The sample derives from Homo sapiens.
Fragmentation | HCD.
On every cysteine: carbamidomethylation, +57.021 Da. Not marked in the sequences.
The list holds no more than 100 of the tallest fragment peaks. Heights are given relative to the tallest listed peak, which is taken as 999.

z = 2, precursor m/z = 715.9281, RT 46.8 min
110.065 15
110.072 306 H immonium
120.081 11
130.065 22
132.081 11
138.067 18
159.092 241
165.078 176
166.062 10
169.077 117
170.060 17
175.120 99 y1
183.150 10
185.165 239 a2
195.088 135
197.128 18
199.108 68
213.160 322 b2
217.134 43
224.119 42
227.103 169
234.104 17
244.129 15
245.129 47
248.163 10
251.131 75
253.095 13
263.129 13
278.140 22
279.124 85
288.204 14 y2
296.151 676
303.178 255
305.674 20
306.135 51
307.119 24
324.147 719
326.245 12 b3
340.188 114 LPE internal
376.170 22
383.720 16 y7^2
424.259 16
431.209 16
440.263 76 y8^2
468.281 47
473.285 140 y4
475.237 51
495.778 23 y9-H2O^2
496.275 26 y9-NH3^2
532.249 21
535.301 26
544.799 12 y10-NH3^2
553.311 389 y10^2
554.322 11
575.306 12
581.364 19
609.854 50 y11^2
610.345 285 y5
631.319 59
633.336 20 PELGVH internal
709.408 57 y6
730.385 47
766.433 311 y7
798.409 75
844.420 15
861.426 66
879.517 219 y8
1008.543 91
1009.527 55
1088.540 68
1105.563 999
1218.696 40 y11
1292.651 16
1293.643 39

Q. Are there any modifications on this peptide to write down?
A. No, there is none to report.

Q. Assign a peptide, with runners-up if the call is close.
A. LVLPELGVHGQLR
Probability correct: 0.99

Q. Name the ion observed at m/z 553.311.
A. Peak m/z 553.311 -> y10^2: the last 10 residues (PELGVHGQLR), charge 2+.

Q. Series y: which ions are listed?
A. y1, y2, y4, y5, y6, y7, y8, y10 and y11.